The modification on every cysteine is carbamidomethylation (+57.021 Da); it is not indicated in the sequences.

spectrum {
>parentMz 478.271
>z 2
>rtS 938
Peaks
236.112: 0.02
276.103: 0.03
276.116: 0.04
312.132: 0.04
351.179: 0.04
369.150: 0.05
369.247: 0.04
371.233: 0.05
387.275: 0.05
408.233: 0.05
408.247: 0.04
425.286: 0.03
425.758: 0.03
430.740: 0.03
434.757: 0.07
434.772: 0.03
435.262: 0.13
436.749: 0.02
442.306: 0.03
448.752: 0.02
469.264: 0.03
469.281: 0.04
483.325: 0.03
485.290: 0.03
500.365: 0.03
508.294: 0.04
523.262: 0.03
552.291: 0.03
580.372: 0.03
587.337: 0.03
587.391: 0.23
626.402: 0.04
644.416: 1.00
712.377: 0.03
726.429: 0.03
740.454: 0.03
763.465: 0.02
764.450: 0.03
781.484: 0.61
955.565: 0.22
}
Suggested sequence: SSHGSLLVR
Est. probability: 0.99
Lower-ranked matches: nothing close
Modifications: none; Monoisotopic mass: 954.5247 Da; Share of listed intensity explained: 68%; Precursor neutral mass: 954.527 Da; Specificity: one end was not made by the enzyme
Labelled peaks: b3 312.132; b4 369.150; internal-GSLL 371.233; y3 387.275; y8-H2O++ 425.758; y8++ 434.757; precursor-H2O++ 469.264; y4-NH3 483.325; y4 500.365; y5 587.391; y6-H2O 626.402; y6 644.416; y7-H2O 763.465; y7-NH3 764.450; y7 781.484

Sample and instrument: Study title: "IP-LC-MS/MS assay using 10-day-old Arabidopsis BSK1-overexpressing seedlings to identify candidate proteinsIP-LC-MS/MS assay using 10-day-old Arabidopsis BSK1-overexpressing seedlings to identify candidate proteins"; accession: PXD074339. Species: Arabidopsis thaliana. Sample conditions: material: seedlings; time: 10 days; extract: anti-GFP immunoprecipitation. enzyme=trypsin. Instrument: timsTOF Pro; fragmentation: CID.